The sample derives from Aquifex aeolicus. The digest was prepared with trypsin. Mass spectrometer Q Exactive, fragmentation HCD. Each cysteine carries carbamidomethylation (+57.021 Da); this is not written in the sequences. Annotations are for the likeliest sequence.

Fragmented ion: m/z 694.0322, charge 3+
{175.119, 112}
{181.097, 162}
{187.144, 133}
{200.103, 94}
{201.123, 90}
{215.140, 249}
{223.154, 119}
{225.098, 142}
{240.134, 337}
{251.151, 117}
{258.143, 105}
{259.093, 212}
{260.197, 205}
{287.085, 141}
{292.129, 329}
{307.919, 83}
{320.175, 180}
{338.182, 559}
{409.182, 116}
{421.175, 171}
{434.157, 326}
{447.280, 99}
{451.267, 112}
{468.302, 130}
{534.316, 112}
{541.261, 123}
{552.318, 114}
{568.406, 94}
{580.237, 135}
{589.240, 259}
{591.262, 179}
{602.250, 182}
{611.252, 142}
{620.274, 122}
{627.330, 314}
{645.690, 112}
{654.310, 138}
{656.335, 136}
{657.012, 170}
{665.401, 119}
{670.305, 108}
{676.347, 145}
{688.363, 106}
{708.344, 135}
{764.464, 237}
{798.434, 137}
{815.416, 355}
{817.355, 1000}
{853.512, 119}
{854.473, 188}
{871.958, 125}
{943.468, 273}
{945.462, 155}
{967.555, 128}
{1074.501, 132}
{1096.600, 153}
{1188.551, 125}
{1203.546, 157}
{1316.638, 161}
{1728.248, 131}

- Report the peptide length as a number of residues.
  Number of residues: 18.

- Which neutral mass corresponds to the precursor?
  Neutral mass: 2079.075 Da; formula: (m/z − 1.00728) × 3.

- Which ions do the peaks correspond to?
  y5 (591.262), y7 (817.355), y7++ (409.182), y8 (945.462), y9 (1074.501), y10 (1203.546), y11 (1316.638), y12++ (708.344), y14++ (815.416), y15++ (871.958), y16+++ (627.330), y17+++ (656.335), b2 (201.123), b3 (338.182), b4 (451.267), b5 (552.318), b6 (665.401), b7 (764.464), y2-H2O (259.093), b3-H2O (320.175), precursor-NH3+++ (688.363), int(PEGKE) (541.261), int(PEGKEE) (670.305)

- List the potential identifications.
  LSHITIVLEEKPEGKEEE
Probability: 99%